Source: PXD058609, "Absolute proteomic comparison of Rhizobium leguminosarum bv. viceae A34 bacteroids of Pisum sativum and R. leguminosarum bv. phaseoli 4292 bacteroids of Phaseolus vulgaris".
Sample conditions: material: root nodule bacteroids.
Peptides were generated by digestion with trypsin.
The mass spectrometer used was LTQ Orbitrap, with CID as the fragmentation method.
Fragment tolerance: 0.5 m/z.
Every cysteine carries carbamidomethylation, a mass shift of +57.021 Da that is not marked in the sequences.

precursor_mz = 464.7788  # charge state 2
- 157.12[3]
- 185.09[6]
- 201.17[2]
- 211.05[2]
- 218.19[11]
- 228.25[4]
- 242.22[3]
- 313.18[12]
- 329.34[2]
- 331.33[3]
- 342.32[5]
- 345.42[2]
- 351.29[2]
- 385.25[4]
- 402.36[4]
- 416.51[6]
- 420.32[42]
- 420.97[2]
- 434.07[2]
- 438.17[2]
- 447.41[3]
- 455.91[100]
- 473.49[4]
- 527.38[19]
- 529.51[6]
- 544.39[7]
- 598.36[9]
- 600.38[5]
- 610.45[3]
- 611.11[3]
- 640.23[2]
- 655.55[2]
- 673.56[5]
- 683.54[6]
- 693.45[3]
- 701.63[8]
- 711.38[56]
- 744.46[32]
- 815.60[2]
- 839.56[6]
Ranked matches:
* LAAEAAALKA (99%)
Modifications: none
Bond coverage: 9 of 9
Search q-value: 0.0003
Precursor neutral mass: 927.543 Da
Annotation: 157.12 [a2] | 185.09 [b2] | 201.17 [y2-NH3] | 218.19 [y2] | 228.25 [a3] | 313.18 [y3-H2O] | 331.33 [y3] | 402.36 [y4] | 420.32 [b9++] | 455.91 [precursor-H2O++] | 473.49 [y5] | 527.38 [b6] | 544.39 [y6] | 598.36 [b7] | 655.55 [y7-H2O] | 673.56 [y7] | 683.54 [a8] | 693.45 [b8-H2O] | 711.38 [b8] | 744.46 [y8] | 815.60 [y9] | 839.56 [b9]